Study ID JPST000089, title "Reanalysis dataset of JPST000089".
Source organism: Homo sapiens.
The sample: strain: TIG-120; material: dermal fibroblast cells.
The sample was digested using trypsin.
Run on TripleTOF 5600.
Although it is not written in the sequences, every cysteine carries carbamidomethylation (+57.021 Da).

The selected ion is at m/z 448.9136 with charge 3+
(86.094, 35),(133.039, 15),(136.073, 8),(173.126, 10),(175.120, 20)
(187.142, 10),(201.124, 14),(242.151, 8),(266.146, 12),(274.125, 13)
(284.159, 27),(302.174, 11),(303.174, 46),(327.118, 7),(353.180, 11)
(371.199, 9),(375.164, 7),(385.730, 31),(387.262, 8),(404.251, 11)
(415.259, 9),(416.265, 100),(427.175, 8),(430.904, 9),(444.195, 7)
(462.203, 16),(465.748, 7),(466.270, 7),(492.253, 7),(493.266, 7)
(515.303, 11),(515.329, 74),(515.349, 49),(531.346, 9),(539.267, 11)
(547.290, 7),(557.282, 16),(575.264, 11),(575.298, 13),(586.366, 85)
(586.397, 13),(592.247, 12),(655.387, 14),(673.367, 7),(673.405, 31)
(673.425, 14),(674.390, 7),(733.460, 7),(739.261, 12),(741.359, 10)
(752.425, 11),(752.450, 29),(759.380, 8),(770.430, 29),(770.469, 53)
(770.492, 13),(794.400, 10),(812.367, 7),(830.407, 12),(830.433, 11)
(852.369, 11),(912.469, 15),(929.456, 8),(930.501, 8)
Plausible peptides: {"LSTLCPSAVLQR": "99%"}
Modifications: only the fixed ones
Formula: C57H101N17O18S
Calculated mass: 1343.7231 Da
Matched intensity: 65%
Backbone bonds with an ion: 10 of 11
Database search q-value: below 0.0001
Protein's organism: Homo sapiens
Observed mass: 1343.719 Da
Assignments:
- imm(L/I), 86.094
- a2, 173.126
- y1, 175.120
- b2, 201.124
- LQ internal, 242.151
- LC internal, 274.125
- b3-18, 284.159
- b3, 302.174
- y2, 303.174
- y7^2, 385.730
- a4, 387.262
- b4, 415.259
- y3, 416.265
- STLC internal, 462.203
- y8^2, 465.748
- y4, 515.329
- a5, 547.290
- b5-18, 557.282
- b5, 575.298
- y5, 586.366
- y6-18, 655.387
- y6, 673.405
- b7-18, 741.359
- y7-18, 752.450
- b7, 759.380
- y7, 770.469
- b8, 830.407
- y8-18, 912.469
- y8, 930.501